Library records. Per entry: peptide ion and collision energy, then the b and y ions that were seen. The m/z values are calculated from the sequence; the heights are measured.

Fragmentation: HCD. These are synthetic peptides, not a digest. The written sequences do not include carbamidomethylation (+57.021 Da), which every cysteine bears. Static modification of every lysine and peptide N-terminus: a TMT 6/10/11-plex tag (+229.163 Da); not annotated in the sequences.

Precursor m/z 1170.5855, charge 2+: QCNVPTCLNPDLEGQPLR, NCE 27
mz 175.119 intensity 9 y1
mz 358.229 intensity 19 b1
mz 385.256 intensity 15 y3
mz 513.314 intensity 2 y4
mz 518.259 intensity 8 b2
mz 570.336 intensity 27 y5
mz 632.302 intensity 26 b3
mz 699.378 intensity 5 y6
mz 731.371 intensity 100 b4
mz 812.462 intensity 49 y7
mz 927.489 intensity 1 y8
mz 991.975 intensity 1 y17²⁺
mz 1024.542 intensity 17 y9
mz 1089.502 intensity 5 b7
mz 1138.585 intensity 13 y10
mz 1202.586 intensity 7 b8
mz 1251.669 intensity 2 y11
mz 1316.629 intensity 11 b9
mz 1411.700 intensity 2 y12
mz 1528.709 intensity 9 b11
mz 1609.800 intensity 25 y14
mz 1770.835 intensity 2 b13

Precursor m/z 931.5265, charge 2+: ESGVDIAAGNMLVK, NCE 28
mz 359.213 intensity 31 b1
mz 376.276 intensity 78 y1
mz 446.245 intensity 10 b2
mz 475.344 intensity 34 y2
mz 503.266 intensity 10 b3
mz 588.428 intensity 18 y3
mz 602.335 intensity 25 b4
mz 717.362 intensity 100 b5
mz 719.469 intensity 10 y4
mz 830.446 intensity 34 b6
mz 833.512 intensity 8 y5
mz 890.533 intensity 27 y6
mz 901.483 intensity 37 b7
mz 961.570 intensity 27 y7
mz 972.520 intensity 20 b8
mz 1029.541 intensity 5 b9
mz 1032.607 intensity 30 y8
mz 1143.584 intensity 7 b10
mz 1145.691 intensity 38 y9
mz 1260.718 intensity 10 y10
mz 1387.709 intensity 9 b12
mz 1416.808 intensity 5 y12
mz 1486.777 intensity 9 b13
mz 1503.840 intensity 7 y13

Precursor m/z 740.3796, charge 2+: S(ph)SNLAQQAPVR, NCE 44
mz 175.119 intensity 100 y1
mz 274.187 intensity 7 y2
mz 371.240 intensity 36 y3
mz 397.169 intensity 6 b1
mz 442.277 intensity 24 y4
mz 570.336 intensity 11 y5
mz 598.244 intensity 14 b3
mz 698.394 intensity 13 y6
mz 711.328 intensity 14 b4
mz 769.432 intensity 24 y7
mz 782.365 intensity 9 b5
mz 882.516 intensity 7 y8
mz 910.423 intensity 4 b6
mz 996.559 intensity 7 y9
mz 1083.591 intensity 12 y10

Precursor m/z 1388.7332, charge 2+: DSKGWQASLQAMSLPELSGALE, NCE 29
mz 261.145 intensity 3 y2
mz 345.197 intensity 19 b1
mz 432.229 intensity 1 b2
mz 476.235 intensity 4 y5
mz 589.319 intensity 7 y6
mz 789.487 intensity 5 b3
mz 815.415 intensity 100 y8
mz 815.951 intensity 24 b11²⁺
mz 846.509 intensity 2 b4
mz 881.472 intensity 27 b12²⁺
mz 924.988 intensity 44 b13²⁺
mz 928.499 intensity 11 y9
mz 981.530 intensity 59 b14²⁺
mz 1015.531 intensity 5 y10
mz 1030.056 intensity 3 b15²⁺
mz 1032.588 intensity 6 b5
mz 1094.577 intensity 30 b16²⁺
mz 1146.571 intensity 3 y11
mz 1151.119 intensity 29 b17²⁺
mz 1160.646 intensity 9 b6
mz 1194.635 intensity 20 b18²⁺
mz 1217.608 intensity 2 y12
mz 1223.146 intensity 10 b19²⁺
mz 1231.684 intensity 7 b7
mz 1258.665 intensity 35 b20²⁺
mz 1315.207 intensity 25 b21²⁺
mz 1318.716 intensity 5 b8
mz 1345.667 intensity 2 y13
mz 1431.800 intensity 6 b9
mz 1559.858 intensity 9 b10
mz 1630.895 intensity 7 b11
mz 1761.936 intensity 8 b12
mz 1848.968 intensity 6 b13
mz 1962.052 intensity 19 b14

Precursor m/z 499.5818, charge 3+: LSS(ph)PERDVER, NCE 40
mz 175.119 intensity 92 y1
mz 304.162 intensity 12 y2
mz 337.683 intensity 39 y5²⁺
mz 343.254 intensity 40 b1
mz 402.204 intensity 3 y6²⁺
mz 403.230 intensity 54 y3
mz 430.286 intensity 16 b2
mz 450.730 intensity 100 y7²⁺
mz 518.257 intensity 37 y4
mz 547.758 intensity 4 b7²⁺
mz 597.292 intensity 8 b8²⁺
mz 823.380 intensity 2 b5
mz 979.481 intensity 1 b6

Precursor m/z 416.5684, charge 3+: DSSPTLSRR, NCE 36
mz 175.119 intensity 100 y1
mz 266.172 intensity 5 y4²⁺
mz 331.220 intensity 8 y2
mz 345.197 intensity 36 b1
mz 365.222 intensity 15 y6²⁺
mz 418.252 intensity 8 y3
mz 432.229 intensity 37 b2
mz 452.254 intensity 31 y8²⁺
mz 519.261 intensity 87 b3
mz 537.293 intensity 12 b8²⁺
mz 632.384 intensity 8 y5
mz 717.362 intensity 13 b5
mz 729.437 intensity 5 y6

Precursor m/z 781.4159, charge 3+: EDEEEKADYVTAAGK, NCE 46
mz 359.213 intensity 41 b1
mz 376.276 intensity 29 y1
mz 433.297 intensity 52 y2
mz 474.240 intensity 100 b2
mz 504.334 intensity 39 y3
mz 575.371 intensity 23 y4
mz 603.282 intensity 40 b3
mz 609.816 intensity 9 b6²⁺
mz 645.335 intensity 6 b7²⁺
mz 676.419 intensity 30 y5
mz 702.848 intensity 62 b8²⁺
mz 732.325 intensity 39 b4
mz 775.488 intensity 8 y6
mz 784.380 intensity 9 b9²⁺
mz 833.914 intensity 2 b10²⁺
mz 861.368 intensity 33 b5
mz 938.551 intensity 6 y7
mz 1124.615 intensity 2 y9
mz 1289.662 intensity 1 b7
mz 1404.689 intensity 5 b8

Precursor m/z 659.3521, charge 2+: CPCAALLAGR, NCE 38
mz 175.119 intensity 50 y1
mz 232.140 intensity 9 y2
mz 303.178 intensity 12 y3
mz 390.201 intensity 100 b1
mz 416.262 intensity 7 y4
mz 464.755 intensity 4 y9²⁺
mz 529.346 intensity 7 y5
mz 600.383 intensity 8 y6
mz 647.284 intensity 8 b3
mz 671.420 intensity 12 y7
mz 718.321 intensity 18 b4
mz 789.359 intensity 45 b5
mz 831.451 intensity 9 y8
mz 902.443 intensity 31 b6
mz 928.503 intensity 92 y9
mz 1015.527 intensity 7 b7
mz 1086.564 intensity 4 b8

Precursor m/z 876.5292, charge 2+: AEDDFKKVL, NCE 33
mz 231.170 intensity 2 y2
mz 301.207 intensity 14 b1
mz 430.250 intensity 15 b2
mz 473.347 intensity 2 y4²⁺
mz 545.277 intensity 47 b3
mz 546.881 intensity 62 y5²⁺
mz 582.819 intensity 3 b6²⁺
mz 588.428 intensity 10 y3
mz 604.394 intensity 50 y6²⁺
mz 660.304 intensity 50 b4
mz 661.908 intensity 15 y7²⁺
mz 726.429 intensity 8 y8²⁺
mz 761.448 intensity 65 b7²⁺
mz 807.372 intensity 5 b5
mz 810.982 intensity 100 b8²⁺
mz 945.686 intensity 5 y4
mz 1092.755 intensity 30 y5
mz 1164.630 intensity 6 b6
mz 1207.781 intensity 22 y6
mz 1322.808 intensity 7 y7
mz 1451.851 intensity 5 y8

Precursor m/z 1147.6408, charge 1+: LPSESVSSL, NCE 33
mz 219.134 intensity 1 y2
mz 306.166 intensity 2 y3
mz 343.254 intensity 100 b1
mz 440.307 intensity 5 b2
mz 527.339 intensity 8 b3
mz 656.382 intensity 24 b4
mz 743.414 intensity 29 b5
mz 805.394 intensity 23 y8
mz 842.482 intensity 19 b6
mz 929.514 intensity 11 b7
mz 1016.546 intensity 6 b8

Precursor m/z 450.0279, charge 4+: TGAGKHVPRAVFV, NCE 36
mz 118.086 intensity 9 y1
mz 265.155 intensity 4 y2
mz 331.218 intensity 1 b1
mz 337.543 intensity 19 b6³⁺
mz 370.566 intensity 2 b7³⁺
mz 388.239 intensity 4 b2
mz 437.282 intensity 100 b5²⁺
mz 454.951 intensity 17 b9³⁺
mz 459.276 intensity 4 b3
mz 478.630 intensity 18 b10³⁺
mz 505.811 intensity 50 b6²⁺
mz 511.652 intensity 34 b11³⁺
mz 516.298 intensity 3 b4
mz 555.345 intensity 12 b7²⁺
mz 560.675 intensity 14 b12³⁺
mz 591.361 intensity 2 y5
mz 603.872 intensity 1 b8²⁺
mz 688.414 intensity 54 y6
mz 717.441 intensity 1 b10²⁺
mz 766.975 intensity 1 b11²⁺
mz 787.482 intensity 4 y7

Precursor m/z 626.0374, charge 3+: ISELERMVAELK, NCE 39
mz 343.254 intensity 54 b1
mz 376.276 intensity 88 y1
mz 430.286 intensity 14 b2
mz 479.282 intensity 82 b6²⁺
mz 489.360 intensity 87 y2
mz 538.328 intensity 62 y7²⁺
mz 544.802 intensity 13 b7²⁺
mz 559.329 intensity 66 b3
mz 594.336 intensity 15 b8²⁺
mz 602.850 intensity 9 y8²⁺
mz 618.402 intensity 59 y3
mz 629.855 intensity 10 b9²⁺
mz 659.392 intensity 62 y9²⁺
mz 672.413 intensity 49 b4
mz 689.440 intensity 100 y4
mz 694.376 intensity 53 b10²⁺
mz 723.913 intensity 11 y10²⁺
mz 750.918 intensity 15 b11²⁺
mz 767.429 intensity 76 y11²⁺
mz 788.508 intensity 33 y5
mz 801.456 intensity 32 b5
mz 919.548 intensity 26 y6
mz 1187.666 intensity 3 b8
mz 1387.745 intensity 4 b10